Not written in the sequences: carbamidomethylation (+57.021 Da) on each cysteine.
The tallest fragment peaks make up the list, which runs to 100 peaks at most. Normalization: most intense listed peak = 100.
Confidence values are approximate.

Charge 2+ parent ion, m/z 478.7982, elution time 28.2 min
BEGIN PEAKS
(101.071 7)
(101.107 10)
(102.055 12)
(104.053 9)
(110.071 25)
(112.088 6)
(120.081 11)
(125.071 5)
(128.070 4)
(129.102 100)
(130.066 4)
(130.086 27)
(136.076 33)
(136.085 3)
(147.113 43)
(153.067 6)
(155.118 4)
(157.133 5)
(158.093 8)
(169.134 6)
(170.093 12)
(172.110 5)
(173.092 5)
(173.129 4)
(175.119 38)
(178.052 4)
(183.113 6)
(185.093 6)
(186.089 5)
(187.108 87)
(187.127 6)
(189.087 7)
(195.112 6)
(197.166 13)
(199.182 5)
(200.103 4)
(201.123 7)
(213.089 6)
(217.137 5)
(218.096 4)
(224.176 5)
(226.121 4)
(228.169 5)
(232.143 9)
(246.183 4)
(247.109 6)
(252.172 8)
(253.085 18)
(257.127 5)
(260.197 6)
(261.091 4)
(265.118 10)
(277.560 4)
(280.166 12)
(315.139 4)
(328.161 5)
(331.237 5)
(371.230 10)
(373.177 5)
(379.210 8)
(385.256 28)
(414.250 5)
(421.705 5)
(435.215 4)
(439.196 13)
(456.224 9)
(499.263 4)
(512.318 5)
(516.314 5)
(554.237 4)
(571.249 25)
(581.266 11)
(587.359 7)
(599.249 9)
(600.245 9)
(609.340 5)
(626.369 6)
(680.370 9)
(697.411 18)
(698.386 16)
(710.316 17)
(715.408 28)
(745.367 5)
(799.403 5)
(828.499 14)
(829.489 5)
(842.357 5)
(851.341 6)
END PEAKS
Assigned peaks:
147.113	y1+
260.197	y2+
331.237	y3+
516.314	y5+
587.359	y6+
715.408	y7+
828.499	y8+
512.318	b5+
626.369	b6+
697.411	b7+
129.102	y1-H2O+
130.086	y1-NH3+
698.386	y7-NH3+
224.176	b2-H2O+
609.340	b6-NH3+
680.370	b7-NH3+
101.107	a1+
257.127	internal AAN
328.161	internal AANA
101.071	Imm-Q
Top candidate: KIQAANAIK
Assignment confidence: near certain
Close rivals: none
Modified residues: none
Matched intensity: 33%
Protein: Proteasome-associated protein ECM29-like protein (A0A8R2R823)
Protein positions: 1588-1596
Protein's organism: Bombyx mori
Neutral mass: 955.582 Da
Residues whose order the peaks leave open: none
Likely also present: RPSDDPLR, charge 2, m/z 478.25; its peaks: y1+ 175.119, y3+ 385.256, b4+ 456.224, b5+ 571.249, y7+ 799.403

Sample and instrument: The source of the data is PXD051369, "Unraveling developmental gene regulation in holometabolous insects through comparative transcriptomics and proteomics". Organism(s): Bombyx mori. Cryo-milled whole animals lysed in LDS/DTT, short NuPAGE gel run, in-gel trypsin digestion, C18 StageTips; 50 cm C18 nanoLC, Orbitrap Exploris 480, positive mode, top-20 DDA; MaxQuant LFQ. The sample: material: whole animal; time: egg, freshly laid (white); stage: egg. Peptides were produced with trypsin as the protease. The instrument was Orbitrap Exploris 480, and the fragmentation method was HCD.